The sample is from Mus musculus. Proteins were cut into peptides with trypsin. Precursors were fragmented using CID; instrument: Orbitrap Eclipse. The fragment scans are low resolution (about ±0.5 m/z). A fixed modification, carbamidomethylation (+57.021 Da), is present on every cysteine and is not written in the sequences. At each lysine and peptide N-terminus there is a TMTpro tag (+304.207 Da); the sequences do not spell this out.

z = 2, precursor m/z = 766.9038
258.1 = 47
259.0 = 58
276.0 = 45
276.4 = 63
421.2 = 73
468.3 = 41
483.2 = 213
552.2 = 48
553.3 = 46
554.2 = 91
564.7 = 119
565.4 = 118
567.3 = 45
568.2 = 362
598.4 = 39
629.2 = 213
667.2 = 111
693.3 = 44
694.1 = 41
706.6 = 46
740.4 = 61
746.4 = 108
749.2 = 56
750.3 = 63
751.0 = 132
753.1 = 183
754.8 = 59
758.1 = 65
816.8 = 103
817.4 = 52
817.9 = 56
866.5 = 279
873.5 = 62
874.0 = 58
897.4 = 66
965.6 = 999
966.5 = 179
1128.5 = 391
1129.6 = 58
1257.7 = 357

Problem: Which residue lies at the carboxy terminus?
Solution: E, that is, glutamate.

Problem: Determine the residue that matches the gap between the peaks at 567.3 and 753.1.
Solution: A gap of 185.8 fits tryptophan (W), residue mass 186.1.

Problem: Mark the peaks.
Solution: 276.0 is y2 +QE; 568.2 is y4 +YE; 667.2 is y5 +V; 468.3 is b1 +Y; 567.3 is b2 +V; 753.1 is b3 +W; 866.5 is b4 +L; 965.6 is b5 +V; 1128.5 is b6 +Y; 1257.7 is b7 +E; 258.1 is y2-18; 259.0 is y2-17; 758.1 is p-18^2; 1129.6 is b6 isotope

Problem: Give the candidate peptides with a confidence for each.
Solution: YVWLVYEQE, probability 99%